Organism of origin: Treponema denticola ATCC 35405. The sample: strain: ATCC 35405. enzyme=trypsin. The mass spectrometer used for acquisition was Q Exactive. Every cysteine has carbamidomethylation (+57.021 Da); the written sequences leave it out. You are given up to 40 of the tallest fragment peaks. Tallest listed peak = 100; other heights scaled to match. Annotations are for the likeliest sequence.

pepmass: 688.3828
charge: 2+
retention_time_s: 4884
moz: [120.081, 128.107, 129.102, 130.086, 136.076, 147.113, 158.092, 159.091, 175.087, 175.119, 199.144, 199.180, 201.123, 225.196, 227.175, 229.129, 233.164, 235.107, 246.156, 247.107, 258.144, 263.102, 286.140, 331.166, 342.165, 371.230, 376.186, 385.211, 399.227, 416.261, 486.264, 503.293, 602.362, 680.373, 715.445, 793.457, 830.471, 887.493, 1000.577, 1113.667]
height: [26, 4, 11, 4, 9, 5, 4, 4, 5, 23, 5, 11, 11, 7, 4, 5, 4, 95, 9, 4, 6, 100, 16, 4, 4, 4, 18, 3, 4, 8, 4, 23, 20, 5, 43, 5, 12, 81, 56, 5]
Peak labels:
175.12 y1
246.16 y2
416.26 y4
503.29 y5
602.36 y6
715.45 y7
830.47 y8
887.49 y9
1000.58 y10
1113.67 y11
263.10 b2
376.19 b3
158.09 y1-NH3
229.13 y2-NH3
486.26 y5-NH3
235.11 a2
199.18 internal IL-CO
227.18 internal IL
258.14 internal SGI
286.14 internal LGD
120.08 Imm-F
First choice: DFILGDLVSGIAR [99%]
Mods: none
Matched intensity: 85%
Cleavages seen: 10 of 12
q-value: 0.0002
Protein: Membrane protein, putative (TDE_0712, Q73PT4)
Position in protein: 220-232
Organism: Treponema denticola
Measured neutral mass: 1374.751 Da
Residues the ladder does not order: D1-F2, G10-I11